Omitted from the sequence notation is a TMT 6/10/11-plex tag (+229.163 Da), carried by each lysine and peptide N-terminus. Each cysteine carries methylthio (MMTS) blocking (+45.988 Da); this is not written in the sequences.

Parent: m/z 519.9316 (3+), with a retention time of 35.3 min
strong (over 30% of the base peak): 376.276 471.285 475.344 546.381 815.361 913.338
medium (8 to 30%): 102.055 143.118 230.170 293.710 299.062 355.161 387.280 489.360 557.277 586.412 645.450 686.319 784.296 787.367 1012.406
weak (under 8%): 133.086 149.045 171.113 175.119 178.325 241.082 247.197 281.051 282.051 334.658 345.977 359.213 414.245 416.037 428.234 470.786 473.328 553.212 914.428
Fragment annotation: {"y1 +K": 376.276, "y2 +V": 475.344, "y3 +A": 546.381, "y4 +V": 645.450, "b1 +E": 359.213, "b4 +S(+79.97)EE": 784.296, "b5 +E": 913.338, "b6 +V": 1012.406, "b2-H3PO4": 428.234, "b3-H3PO4": 557.277, "b4-H3PO4": 686.319, "b5-H3PO4": 815.361, "b6-H3PO4": 914.428, "VA-CO internal": 143.118, "VA internal": 171.113, "E immonium": 102.055, "whole tag": 230.170}
Best match: ES(+79.97)EEEVAVK
Estimated confidence: very high, 99%
Competing matches: none in contention
Theoretical neutral mass: 1556.7741 Da; Bonds covered: 6 of 8; Protein match: Histidine-rich calcium-binding protein (Hrc, Q9WVE4); Location: 420-428; Organism: Mus musculus; Residues whose order the peaks leave open: S2-E4

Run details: Sample species: Mus musculus. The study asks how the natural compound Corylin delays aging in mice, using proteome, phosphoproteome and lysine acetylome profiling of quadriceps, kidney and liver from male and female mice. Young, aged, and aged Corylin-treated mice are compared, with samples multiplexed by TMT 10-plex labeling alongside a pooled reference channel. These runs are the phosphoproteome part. Sample details: strain: C57BL/6J; material: quadriceps muscle; extract: TiO2 phosphopeptide enrichment (acetyl-lysine flow-through); sex: male; mixed groups: young, aged, aged + Corylin, pooled reference. Cleaved with trypsin. Instrument for these spectra: Orbitrap Fusion Lumos.